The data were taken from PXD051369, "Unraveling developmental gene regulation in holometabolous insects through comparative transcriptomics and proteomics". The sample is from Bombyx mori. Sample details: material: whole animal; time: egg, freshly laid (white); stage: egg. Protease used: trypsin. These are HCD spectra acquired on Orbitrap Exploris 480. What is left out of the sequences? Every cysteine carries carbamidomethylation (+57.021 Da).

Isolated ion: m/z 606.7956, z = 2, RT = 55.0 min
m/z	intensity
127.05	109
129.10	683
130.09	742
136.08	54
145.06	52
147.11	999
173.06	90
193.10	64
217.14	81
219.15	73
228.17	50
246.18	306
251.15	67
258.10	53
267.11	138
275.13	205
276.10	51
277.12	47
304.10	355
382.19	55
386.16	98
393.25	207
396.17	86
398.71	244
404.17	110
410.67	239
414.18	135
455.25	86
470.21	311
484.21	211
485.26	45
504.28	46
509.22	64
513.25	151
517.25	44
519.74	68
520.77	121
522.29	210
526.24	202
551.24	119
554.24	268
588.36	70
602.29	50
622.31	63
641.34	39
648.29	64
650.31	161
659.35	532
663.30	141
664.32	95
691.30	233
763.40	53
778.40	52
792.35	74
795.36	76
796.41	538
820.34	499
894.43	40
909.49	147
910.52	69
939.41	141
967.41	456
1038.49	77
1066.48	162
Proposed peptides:
#1 GDMLHHEFVK - 99%
Molecular formula: C54H81N15O15S
Calculated monoisotopic mass: 1211.5757 Da
Precursor error: +0.8 ppm
Share of listed intensity explained: 84%
Backbone bonds with an ion: 8 of 9
Neutral mass: 1211.577 Da
Cleavage: one end was not made by the enzyme
Order taken from the database: G1-D2
Peak annotations: 129.10 y1-18 | 130.09 y1-17 | 145.06 a2 | 147.11 y1 | 173.06 b2 | 228.17 y2-18 | 246.18 y2 | 251.15 int(LH) | 267.11 int(HE) | 275.13 int(HH) | 277.12 int(EF) | 304.10 b3 | 382.19 int(MLH) | 386.16 int(HHE-18) | 393.25 y3 | 398.71 y6(2+) | 404.17 int(HHE) | 410.67 b7(2+) | 414.18 int(HEF) | 455.25 y7(2+) | 484.21 b8(2+) | 504.28 y4-18 | 513.25 int(HEFV) | 517.25 int(LHHE) | 520.77 y8(2+) | 522.29 y4 | 526.24 a5 | 551.24 int(HHEF) | 554.24 b5 | 641.34 y5-18 | 659.35 y5 | 663.30 a6 | 691.30 b6 | 778.40 y6-18 | 792.35 a7 | 796.41 y6 | 820.34 b7 | 909.49 y7 | 939.41 a8 | 967.41 b8 | 1038.49 a9 | 1066.48 b9